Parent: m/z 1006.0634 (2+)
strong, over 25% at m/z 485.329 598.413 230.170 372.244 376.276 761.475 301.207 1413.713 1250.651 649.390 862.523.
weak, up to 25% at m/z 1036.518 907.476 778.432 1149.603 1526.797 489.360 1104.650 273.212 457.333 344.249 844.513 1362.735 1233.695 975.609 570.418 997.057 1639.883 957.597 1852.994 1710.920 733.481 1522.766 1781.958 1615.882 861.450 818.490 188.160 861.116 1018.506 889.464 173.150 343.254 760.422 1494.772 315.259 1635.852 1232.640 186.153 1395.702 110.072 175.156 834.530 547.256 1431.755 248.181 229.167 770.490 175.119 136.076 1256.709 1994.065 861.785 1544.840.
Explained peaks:
- y(1)+ +K(tmt), 376.276
- y(2)+ +I, 489.360
- y(3)+ +C(cam), 649.390
- y(4)+ +E, 778.432
- y(5)+ +E, 907.476
- y(6)+ +E, 1036.518
- y(7)+ +L, 1149.603
- y(8)+ +T, 1250.651
- y(9)+ +Y, 1413.713
- y(10)+ +L, 1526.797
- y(11)+ +L, 1639.883
- y(12)+ +A, 1710.920
- b(1)+ +(tmt)-A, 301.207
- b(2)+ +A, 372.244
- b(3)+ +L, 485.329
- b(4)+ +L, 598.413
- b(5)+ +Y, 761.475
- b(6)+ +T, 862.523
- b(7)+ +L, 975.609
- b(8)+ +E, 1104.650
- b(9)+ +E, 1233.695
- b(10)+ +E, 1362.735
- b(11)+ +C(cam), 1522.766
- b(12)+ +I, 1635.852
- y(4)-H2O+, 760.422
- y(5)-H2O+, 889.464
- y(6)-H2O+, 1018.506
- y(8)-H2O+, 1232.640
- y(9)-H2O+, 1395.702
- b(6)-H2O+, 844.513
- b(7)-H2O+, 957.597
- a(1)+, 273.212
- a(2)+, 344.249
- a(3)+, 457.333
- a(4)+, 570.418
- a(5)+, 733.481
- a(6)+, 834.530
- a(11)+, 1494.772
- p-H2O++, 997.057
- Y immonium, 136.076
- whole tag, 230.170
Top candidate: (tmt)-AALLYTLEEEC(cam)IK(tmt) - secure, 99%
Mods: a TMT 6/10/11-plex tag on the N-terminus, carbamidomethylation on C11 and a TMT 6/10/11-plex tag on K13
Theoretical neutral mass: 2010.1113 Da
Bonds covered: 12 of 12
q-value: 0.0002
Observed mass: 2010.112 Da

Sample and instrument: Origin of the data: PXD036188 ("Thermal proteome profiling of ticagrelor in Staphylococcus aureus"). Material from Staphylococcus aureus was analysed. Sample details: tmt mix: ticagrelor doses and temperatures (2D thermal proteome profiling). Proteins were proteolysed with trypsin. Data acquired on Q Exactive.